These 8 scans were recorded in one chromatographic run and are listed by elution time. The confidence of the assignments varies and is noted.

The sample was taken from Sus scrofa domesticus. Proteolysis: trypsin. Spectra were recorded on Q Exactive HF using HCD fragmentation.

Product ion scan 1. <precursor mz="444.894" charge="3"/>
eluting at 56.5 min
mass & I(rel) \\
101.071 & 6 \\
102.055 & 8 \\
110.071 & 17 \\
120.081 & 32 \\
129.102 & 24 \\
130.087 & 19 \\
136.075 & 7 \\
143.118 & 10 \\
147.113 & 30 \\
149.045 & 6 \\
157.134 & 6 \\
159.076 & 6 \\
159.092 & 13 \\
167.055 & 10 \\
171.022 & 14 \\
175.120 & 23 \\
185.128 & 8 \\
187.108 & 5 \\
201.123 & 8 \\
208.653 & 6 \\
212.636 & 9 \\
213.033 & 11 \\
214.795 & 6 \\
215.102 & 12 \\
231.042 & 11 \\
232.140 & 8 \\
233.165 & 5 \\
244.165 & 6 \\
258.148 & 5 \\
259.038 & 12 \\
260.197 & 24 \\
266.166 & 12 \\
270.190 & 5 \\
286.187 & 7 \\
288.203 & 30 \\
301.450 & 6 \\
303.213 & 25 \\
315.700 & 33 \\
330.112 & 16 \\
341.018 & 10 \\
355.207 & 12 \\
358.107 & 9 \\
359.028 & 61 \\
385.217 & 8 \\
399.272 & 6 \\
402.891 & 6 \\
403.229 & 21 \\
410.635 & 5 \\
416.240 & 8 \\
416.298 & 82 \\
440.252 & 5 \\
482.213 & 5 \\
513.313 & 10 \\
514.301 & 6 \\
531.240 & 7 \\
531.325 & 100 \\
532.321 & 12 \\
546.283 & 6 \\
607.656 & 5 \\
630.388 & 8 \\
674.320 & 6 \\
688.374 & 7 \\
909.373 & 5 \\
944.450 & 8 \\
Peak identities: y1 +R 175.120, y2 +K 303.213, y3 +I 416.298, y3 2+ 208.653, y4 +D 531.325, y4 2+ 266.166, y2-NH3 286.187, y3-NH3 399.272, y4-H2O 513.313, y4-NH3 514.301, immonium E 102.055
Potential peptides: {"ARASNEDGDIKR at M+1": "35%"}

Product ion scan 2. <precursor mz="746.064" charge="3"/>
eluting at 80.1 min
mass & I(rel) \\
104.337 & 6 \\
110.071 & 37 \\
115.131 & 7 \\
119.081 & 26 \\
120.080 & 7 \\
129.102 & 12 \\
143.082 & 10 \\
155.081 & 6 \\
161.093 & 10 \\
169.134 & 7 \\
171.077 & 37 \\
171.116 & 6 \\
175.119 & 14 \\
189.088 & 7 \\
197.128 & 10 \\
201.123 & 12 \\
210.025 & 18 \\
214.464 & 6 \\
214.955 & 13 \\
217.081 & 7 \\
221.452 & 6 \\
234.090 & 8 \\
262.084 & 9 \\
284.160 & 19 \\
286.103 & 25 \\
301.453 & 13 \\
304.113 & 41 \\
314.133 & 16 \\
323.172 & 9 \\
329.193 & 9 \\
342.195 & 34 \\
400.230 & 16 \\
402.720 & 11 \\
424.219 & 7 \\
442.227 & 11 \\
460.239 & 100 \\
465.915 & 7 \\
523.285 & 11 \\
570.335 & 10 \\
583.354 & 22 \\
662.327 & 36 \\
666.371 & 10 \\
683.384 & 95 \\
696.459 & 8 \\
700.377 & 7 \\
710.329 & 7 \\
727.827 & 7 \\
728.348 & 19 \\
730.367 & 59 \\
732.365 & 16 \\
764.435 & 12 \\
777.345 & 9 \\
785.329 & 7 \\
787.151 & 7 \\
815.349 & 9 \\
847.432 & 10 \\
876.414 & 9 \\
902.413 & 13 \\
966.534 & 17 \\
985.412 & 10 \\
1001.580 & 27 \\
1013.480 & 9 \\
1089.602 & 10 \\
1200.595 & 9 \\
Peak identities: y5 583.354, y9 1001.580, y13 2+ 666.371, y15 2+ +PV 764.435, y19 2+ 966.534, b2 +TS 189.088, b3 +D 304.113, y1-H2O 129.102, b2-H2O 171.077, b3-H2O 286.103, a2 161.093, internal SPV 284.160, immonium H 110.071, immonium F 120.080
Potential peptides: {"TSDIFGSPVTAASPLAHPNKPK at M+1": "75%"}

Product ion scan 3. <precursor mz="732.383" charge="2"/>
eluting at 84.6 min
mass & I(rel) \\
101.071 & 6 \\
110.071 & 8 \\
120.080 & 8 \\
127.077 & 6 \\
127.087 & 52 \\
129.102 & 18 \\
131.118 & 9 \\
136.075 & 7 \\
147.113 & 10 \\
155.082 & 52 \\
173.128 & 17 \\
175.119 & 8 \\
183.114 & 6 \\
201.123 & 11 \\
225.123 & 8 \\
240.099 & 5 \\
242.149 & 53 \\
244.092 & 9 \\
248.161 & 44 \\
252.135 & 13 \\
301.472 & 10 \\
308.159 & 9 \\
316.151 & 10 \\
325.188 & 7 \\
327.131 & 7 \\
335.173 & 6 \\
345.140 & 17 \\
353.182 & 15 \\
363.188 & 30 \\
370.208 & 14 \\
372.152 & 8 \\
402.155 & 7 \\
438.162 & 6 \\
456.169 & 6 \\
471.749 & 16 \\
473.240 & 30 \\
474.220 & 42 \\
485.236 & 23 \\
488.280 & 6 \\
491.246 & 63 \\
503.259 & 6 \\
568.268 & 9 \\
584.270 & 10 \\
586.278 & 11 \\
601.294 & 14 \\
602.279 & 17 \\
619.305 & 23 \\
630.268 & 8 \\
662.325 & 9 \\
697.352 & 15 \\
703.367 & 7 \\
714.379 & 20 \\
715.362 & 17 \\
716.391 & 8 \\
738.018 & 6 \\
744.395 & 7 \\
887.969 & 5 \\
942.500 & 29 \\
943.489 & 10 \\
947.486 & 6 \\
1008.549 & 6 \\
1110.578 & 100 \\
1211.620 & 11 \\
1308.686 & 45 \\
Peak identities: y1 +R 175.119, y4 +ELA 488.280, y6 +VE 716.391, y8 +PE 942.500, y8 2+ 471.749, y10 +PA 1110.578, y11 +T 1211.620, y12 +P 1308.686, y13 2+ +P 703.367, b2 +GP 155.082, b3 +P 252.135, b4 +T 353.182, b4-H2O 335.173, b6-H2O 503.259, a2 127.087, a4 325.188
Potential peptides: {"GPPTPAPEVEELAR at M+1": "99%"}
Explained intensity: 35%

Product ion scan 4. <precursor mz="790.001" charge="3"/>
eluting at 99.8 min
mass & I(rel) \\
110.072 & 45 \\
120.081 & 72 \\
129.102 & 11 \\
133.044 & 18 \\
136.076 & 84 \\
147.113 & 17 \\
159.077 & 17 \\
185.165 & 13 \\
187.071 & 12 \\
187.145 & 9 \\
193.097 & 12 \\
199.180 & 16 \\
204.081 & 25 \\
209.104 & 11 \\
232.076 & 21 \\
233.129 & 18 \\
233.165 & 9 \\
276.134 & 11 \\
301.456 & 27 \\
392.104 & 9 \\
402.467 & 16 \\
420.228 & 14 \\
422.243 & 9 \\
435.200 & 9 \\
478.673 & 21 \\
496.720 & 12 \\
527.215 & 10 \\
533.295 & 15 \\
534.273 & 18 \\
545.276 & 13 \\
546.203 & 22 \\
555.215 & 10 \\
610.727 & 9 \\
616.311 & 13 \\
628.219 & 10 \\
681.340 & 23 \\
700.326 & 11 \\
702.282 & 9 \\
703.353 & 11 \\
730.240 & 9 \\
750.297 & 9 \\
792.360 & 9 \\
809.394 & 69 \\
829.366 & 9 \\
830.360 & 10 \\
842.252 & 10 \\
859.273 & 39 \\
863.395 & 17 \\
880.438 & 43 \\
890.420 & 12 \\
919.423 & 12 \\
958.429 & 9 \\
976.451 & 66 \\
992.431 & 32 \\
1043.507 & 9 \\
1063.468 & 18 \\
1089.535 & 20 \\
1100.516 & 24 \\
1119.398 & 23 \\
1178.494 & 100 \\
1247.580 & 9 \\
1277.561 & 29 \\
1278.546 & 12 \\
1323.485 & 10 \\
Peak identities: y1 +K 147.113, y3 +C[Carbamidomethyl]L 420.228, y4 +N 534.273, y5 +F 681.340, y7 +GA 809.394, y8 +A 880.438, y9 +Y 1043.507, y10 +G 1100.516, y11 +F 1247.580, b2 +C[Carbamidomethyl]A 232.076, b3 +C[Carbamidomethyl] 392.104, b6 +SNH 730.240, b7 +E 859.273, b8 2+ +P 478.673, b9 +Y 1119.398, b11 +FG 1323.485, y1-H2O 129.102, y7-NH3 792.360, y8-NH3 863.395, b7-NH3 842.252, a1 133.044, a2 204.081, internal GAF 276.134, immonium H 110.072, immonium F 120.081, immonium Y 136.076
Potential peptides: {"C[Carbamidomethyl]AC[Carbamidomethyl]SNHEPYFGYAGAFNC[Carbamidomethyl]LK at M+2": "99%"}
Explained intensity: 50%

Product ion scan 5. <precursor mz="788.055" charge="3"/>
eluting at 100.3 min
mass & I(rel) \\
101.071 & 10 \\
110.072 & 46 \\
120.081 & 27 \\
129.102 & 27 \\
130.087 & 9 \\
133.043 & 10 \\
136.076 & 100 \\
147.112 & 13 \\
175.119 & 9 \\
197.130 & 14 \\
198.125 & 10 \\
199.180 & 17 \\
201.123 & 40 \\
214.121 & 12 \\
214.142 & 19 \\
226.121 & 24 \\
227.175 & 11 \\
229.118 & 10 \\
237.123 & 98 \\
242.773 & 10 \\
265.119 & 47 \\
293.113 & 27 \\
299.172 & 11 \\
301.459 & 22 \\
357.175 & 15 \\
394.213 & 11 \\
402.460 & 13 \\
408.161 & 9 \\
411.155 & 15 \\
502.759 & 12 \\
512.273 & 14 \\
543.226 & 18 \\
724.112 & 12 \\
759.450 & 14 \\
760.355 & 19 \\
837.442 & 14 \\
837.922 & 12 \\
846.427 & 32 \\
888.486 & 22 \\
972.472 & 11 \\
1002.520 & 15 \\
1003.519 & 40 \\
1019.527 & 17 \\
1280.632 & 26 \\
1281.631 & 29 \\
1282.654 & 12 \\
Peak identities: y1 +K 147.112, y7 759.450, y8 +E 888.486, y9 +M 1019.527, y11 +NF 1280.632, y15 2+ 846.427, b2 +TY 265.119, y1-H2O 129.102, y1-NH3 130.087, y15-NH3 2+ 837.922, a2 237.123, internal GQI 299.172, immonium Q 101.071, immonium F 120.081, immonium Y 136.076, y11 isotope 1281.631
Potential peptides: {"TYFGAEPQSVNFMEASGQIRK at M+2": "90%"}
Explained intensity: 49%

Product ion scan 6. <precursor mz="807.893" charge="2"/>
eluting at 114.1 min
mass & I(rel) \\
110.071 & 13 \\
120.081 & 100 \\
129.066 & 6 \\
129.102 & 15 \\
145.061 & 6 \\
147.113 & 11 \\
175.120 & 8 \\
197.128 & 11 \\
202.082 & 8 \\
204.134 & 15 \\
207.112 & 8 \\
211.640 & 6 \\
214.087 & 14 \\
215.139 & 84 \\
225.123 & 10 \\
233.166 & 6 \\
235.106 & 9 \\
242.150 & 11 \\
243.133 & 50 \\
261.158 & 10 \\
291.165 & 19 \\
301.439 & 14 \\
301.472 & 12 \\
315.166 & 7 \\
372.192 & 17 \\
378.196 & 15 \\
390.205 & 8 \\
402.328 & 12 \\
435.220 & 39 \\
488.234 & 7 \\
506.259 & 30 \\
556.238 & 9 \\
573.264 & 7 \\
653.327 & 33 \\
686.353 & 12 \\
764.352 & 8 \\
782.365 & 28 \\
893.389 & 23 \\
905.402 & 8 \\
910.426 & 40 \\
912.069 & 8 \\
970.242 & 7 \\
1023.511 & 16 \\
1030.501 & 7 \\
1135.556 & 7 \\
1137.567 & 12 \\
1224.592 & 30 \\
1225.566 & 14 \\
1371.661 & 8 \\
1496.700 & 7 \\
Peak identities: y1 +K 147.113, y2 +G 204.134, y3 +S 291.165, y4 +S 378.196, y5 +G 435.220, y6 +A 506.259, y7 +F 653.327, y8 +E 782.365, y9 +Q 910.426, y10 +L 1023.511, y11 +N 1137.567, y12 +S 1224.592, y13 +F 1371.661, b2 +EL 243.133, b3 +F 390.205, y1-H2O 129.102, y8-H2O 764.352, y9-NH3 893.389, b2-H2O 225.123, b3-H2O 372.192, b5-H2O 573.264, b6-H2O 686.353, a2 215.139, internal AG 129.066, internal GS 145.061, internal SN 202.082, internal FS-CO 207.112, internal LF-CO 233.166, internal FS 235.106, internal LQ 242.150, internal LF 261.158, internal SNL 315.166, immonium F 120.081
Potential peptides: {"ELFSNLQEFAGSSGK at M+1": "99%"}
Explained intensity: 81%

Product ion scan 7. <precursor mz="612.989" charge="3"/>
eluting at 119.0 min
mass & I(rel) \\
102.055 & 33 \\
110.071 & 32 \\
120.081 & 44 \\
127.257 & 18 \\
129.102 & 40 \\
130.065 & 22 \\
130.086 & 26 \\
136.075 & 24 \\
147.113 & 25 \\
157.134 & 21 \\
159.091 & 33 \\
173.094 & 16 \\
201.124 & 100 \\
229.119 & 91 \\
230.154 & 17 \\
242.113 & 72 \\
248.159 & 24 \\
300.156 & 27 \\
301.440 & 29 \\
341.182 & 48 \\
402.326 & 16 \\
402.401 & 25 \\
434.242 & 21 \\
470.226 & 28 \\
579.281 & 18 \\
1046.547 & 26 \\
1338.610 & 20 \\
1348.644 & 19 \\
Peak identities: y1 +K 147.113, y2 +T 248.159, y3 +W 434.242, y8 1046.547, b2 +VE 229.119, b3 +A 300.156, y1-H2O 129.102, y1-NH3 130.086, y2-H2O 230.154, a2 201.124, immonium E 102.055, immonium H 110.071, immonium F 120.081, immonium W 159.091
Potential peptides: {"VEALTFQHNFLTWTK at M+2": "90%"}
Explained intensity: 59%

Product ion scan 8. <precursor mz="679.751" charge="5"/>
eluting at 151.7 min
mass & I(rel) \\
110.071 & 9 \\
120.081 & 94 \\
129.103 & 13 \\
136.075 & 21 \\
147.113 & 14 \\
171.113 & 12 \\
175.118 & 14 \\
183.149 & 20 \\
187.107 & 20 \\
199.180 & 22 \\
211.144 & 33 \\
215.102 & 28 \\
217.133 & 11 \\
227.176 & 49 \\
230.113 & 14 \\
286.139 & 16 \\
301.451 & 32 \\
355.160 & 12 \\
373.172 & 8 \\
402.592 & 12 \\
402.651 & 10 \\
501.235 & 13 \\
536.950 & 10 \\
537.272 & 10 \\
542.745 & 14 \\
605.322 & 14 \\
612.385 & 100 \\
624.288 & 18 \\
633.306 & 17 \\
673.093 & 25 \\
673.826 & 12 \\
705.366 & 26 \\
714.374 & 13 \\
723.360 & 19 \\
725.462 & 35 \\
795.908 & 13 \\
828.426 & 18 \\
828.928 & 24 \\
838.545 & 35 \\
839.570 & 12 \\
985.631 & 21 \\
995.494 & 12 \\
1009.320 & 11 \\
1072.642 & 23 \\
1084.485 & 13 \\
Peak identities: y1 +K 147.113, y8 995.494, y10 2+ +DH 624.288, y11 2+ +V 673.826, y12 2+ +V 723.360, y14 2+ +PL 828.426, b2 +LL 227.176, b12 2+ 714.374, b13 2+ +Y 795.908, y1-H2O 129.103, b12-H2O 2+ 705.366, a2 199.180, immonium H 110.071, immonium F 120.081, immonium Y 136.075, y14 2+ isotope 828.928
Potential peptides: {"LLVPQC[Carbamidomethyl]HHLLDTYFPLVVDHFQSQMNLK at M+2": "90%"}
Explained intensity: 39%